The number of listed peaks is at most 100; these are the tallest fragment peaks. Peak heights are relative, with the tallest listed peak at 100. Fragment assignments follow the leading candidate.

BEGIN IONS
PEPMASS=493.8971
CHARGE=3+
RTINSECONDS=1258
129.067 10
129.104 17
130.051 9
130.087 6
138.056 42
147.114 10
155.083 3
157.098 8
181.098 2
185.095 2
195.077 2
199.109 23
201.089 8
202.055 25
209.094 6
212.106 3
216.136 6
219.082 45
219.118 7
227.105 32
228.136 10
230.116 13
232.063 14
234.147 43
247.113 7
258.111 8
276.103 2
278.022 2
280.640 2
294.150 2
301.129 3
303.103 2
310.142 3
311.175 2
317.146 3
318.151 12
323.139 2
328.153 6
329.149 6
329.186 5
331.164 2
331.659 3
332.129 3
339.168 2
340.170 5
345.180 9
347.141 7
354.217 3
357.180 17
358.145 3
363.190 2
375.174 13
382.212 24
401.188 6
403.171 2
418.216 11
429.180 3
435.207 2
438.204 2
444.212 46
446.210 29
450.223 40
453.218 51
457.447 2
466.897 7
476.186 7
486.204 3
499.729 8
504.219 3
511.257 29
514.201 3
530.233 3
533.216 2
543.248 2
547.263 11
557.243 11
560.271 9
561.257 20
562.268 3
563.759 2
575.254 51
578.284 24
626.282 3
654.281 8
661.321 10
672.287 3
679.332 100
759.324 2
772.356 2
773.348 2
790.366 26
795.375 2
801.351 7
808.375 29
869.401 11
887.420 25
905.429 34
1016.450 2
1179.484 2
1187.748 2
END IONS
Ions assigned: 129.067 (GA internal), 129.104 (y(1)-H2O), 130.087 (y(1)-NH3), 147.114 (y(1)), 155.083 (b(2)-CH4SO), 157.098 (VG internal), 199.109 (EP-CO internal), 201.089 (AE internal), 209.094 (EP-H2O internal), 212.106 (TQ-H2O internal), 216.136 (y(2)-H2O), 219.082 (b(2)), 219.118 (M[Oxidation]V-CO internal), 227.105 (EP internal), 228.136 (VGA internal), 230.116 (TQ internal), 234.147 (y(2)), 247.113 (M[Oxidation]V internal), 258.111 (GAE internal), 280.640 (y(5)-H2O(2+)), 310.142 (PET-H2O internal), 311.175 (b(4)-CH4SO), 317.146 (TQS internal), 318.151 (b(3)), 328.153 (PET internal), 331.164 (y(6)-H2O(2+)), 331.659 (y(6)-NH3(2+)), 340.170 (y(6)(2+)), 345.180 (y(3)-H2O), 357.180 (VGAE internal), 363.190 (y(3)), 375.174 (b(4)), 382.212 (b(5)-CH4SO), 418.216 (a(5)), 444.212 (y(8)-H2O(2+)), 446.210 (b(5)), 450.223 (y(4)), 453.218 (y(8)(2+)), 511.257 (b(6)-CH4SO), 543.248 (PETQS internal), 547.263 (a(6)), 557.243 (b(6)-H2O), 560.271 (y(5)-H2O), 561.257 (y(5)-NH3), 575.254 (b(6)), 578.284 (y(5)), 661.321 (y(6)-H2O), 672.287 (PETQSE internal), 679.332 (y(6)), 790.366 (y(7)-H2O), 801.351 (b(8)), 808.375 (y(7)), 887.420 (y(8)-H2O), 905.429 (y(8))
Candidates, best first:
1. AM[Oxidation]VGAEPETQSESK, 0.99
Molecular formula: C59H98N16O26S
Calculated mass: 1478.6559 Da
Error: +9.2 ppm
Share of listed intensity explained: 80%
Taxon: Homo sapiens
Observed mass: 1478.669 Da
Residues whose order the peaks leave open: A1-M2

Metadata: This one is from Homo sapiens. Proteolytic enzyme: trypsin. MS2 fragmentation method: HCD.